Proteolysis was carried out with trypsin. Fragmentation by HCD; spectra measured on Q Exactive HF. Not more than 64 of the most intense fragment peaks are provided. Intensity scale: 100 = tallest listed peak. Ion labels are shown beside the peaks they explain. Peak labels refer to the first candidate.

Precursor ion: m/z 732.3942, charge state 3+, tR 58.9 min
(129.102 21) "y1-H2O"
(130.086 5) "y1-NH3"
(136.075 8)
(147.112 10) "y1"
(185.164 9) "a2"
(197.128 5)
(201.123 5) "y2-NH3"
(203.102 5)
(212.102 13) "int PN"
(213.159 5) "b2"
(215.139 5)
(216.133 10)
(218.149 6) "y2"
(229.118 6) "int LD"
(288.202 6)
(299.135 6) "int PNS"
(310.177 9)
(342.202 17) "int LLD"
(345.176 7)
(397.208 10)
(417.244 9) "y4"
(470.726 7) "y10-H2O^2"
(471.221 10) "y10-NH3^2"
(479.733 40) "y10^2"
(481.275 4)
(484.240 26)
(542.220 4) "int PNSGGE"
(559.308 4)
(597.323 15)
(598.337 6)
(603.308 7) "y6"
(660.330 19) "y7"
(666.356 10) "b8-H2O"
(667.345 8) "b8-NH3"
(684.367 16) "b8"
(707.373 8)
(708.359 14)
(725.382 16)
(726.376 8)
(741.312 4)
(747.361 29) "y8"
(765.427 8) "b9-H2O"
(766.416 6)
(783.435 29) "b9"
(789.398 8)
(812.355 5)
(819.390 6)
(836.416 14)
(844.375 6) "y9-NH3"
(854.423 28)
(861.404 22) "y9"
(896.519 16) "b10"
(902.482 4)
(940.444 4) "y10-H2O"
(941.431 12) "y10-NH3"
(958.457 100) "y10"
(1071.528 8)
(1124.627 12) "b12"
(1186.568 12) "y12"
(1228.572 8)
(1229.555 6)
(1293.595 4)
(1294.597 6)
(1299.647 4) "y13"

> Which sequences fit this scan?
1) LVGQGASAVLLDLPNSGGEAQAK (0.99)

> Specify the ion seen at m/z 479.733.
m/z: 479.733 | Ion: y10^2 | Description: the last 10 residues (PNSGGEAQAK), charge 2+

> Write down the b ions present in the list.
b2, b8, b9, b10 and b12.

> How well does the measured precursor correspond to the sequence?
Theoretical m/z 732.3937; mass error +0.6 ppm.

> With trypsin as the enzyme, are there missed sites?
Missed cleavages: none.